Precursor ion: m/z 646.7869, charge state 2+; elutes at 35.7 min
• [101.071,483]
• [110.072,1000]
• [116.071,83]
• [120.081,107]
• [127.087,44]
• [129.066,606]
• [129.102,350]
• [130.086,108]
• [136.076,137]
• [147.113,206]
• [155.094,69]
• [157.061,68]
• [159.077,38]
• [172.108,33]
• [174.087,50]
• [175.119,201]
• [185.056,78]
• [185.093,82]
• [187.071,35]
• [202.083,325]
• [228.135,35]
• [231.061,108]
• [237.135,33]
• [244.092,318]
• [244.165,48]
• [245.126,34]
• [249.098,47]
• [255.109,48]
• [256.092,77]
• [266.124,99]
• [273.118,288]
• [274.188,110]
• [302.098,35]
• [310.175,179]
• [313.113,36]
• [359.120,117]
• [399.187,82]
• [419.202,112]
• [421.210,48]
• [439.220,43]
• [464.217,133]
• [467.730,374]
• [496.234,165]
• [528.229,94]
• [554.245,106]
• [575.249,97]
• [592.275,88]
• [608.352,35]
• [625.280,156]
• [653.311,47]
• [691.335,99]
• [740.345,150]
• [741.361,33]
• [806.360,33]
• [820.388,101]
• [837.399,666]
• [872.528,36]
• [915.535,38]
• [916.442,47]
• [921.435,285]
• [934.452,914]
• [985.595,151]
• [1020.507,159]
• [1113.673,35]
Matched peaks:
147.113,y1 +K
310.175,y2 +Y
439.220,y3 +E
554.245,y4 +D
653.311,y5 +V
740.345,y6 +S
837.399,y7 +P
419.202,y7^2+
934.452,y8 +P
467.730,y8^2+
129.066,b2 +GA
244.092,b3 +D
359.120,b4 +D
129.102,y1-18
130.086,y1-17
421.210,y3-18
916.442,y8-18
101.071,a2
159.077,int AD-28
185.093,int PS
187.071,int AD
231.061,int DD
302.098,int ADD
399.187,int PSVD
528.229,int PSVDE
625.280,int PPSVDE
136.076,imm Y
Sequence: GADDPPSVDEYK
Match probability: 99%
Modified residues: none; Calculated monoisotopic mass: 1291.5568 Da; Share of listed intensity explained: 56%; Bonds covered: 10 of 11; Source protein: Amine oxidase (DPMN_110670, A0A9D4QP63); Protein positions: 179-190; Protein's organism: Dreissena polymorpha; Neutral mass: 1291.559 Da; Stretches of unproven order: G1-A2
Apparently also in the isolation window: NSAVTEVQGMEK, charge 2, m/z 646.81; its peaks: b2 202.083, b3 273.118, y4 464.217, y5 592.275, y7 820.388, y8 921.435, y9 1020.507

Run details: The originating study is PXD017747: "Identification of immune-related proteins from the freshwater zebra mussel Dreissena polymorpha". The sample was obtained from Dreissena polymorpha. Digestion protease: trypsin. Run on Q Exactive HF.